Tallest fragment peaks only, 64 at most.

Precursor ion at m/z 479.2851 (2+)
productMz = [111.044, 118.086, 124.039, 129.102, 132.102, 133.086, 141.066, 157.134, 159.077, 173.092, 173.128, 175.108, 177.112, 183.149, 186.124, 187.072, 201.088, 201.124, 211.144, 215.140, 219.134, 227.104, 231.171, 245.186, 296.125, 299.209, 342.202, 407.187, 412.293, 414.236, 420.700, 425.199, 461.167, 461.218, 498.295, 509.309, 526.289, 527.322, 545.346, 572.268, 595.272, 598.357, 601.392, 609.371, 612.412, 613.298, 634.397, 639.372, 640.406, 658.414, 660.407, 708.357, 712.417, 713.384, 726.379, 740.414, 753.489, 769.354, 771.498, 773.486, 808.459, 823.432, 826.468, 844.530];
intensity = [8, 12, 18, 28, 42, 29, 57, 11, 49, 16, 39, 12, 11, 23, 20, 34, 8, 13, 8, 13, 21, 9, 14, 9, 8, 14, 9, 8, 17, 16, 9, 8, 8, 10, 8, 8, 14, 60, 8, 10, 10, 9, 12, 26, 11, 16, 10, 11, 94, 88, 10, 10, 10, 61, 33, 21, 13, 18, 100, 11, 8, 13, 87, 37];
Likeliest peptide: GELGKLDLI 99%
Mods: none
Elemental formula: C43H76N10O14
Share of listed intensity explained: 48%
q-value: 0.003
Protein: Eukaryotic translation initiation factor 4 gamma 2 (EIF4G2, P78344)
Protein positions: 215-223
Interpreted peaks:
132.102 → y1
159.077 → a2
186.124 → internal GK
187.072 → b2
245.186 → y2
299.209 → internal LGK
342.202 → y3-H2O
412.293 → internal LGKL
414.236 → internal GKLD
598.357 → b6
601.392 → y5
640.406 → y6-H2O
658.414 → y6
713.384 → b7
753.489 → y7-H2O
771.498 → y7
808.459 → b8-H2O
826.468 → b8

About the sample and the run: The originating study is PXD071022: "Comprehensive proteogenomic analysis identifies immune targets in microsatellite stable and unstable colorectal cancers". The sample was prepared from Homo sapiens. HLA class I immunopeptidomics of primary colorectal tumours was combined with matched RNA-seq. The aim was to find tumour-associated and aberrantly expressed tumour-specific antigens, and to test whether microsatellite-stable tumours are antigen poor compared with microsatellite-unstable ones. Each tumour gave one immunoprecipitation, injected twice. Frozen tumour tissue was homogenised and lysed in CHAPS. MHC I complexes were immunoprecipitated with W6/32, eluted with acid and peptides desalted on C18 stage tips. Runs used a nanoLC Aurora 25 cm C18 column with a 106 min gradient on an Orbitrap Ascend in DDA mode. Sample details: material: primary tumor tissue (large intestine); clinical group: mucinous adenocarcinoma; extract: HLA class I peptides (W6/32 immunoprecipitation). Data were acquired on peptides that had not been treated with a protease. The peptides were measured on Orbitrap Ascend.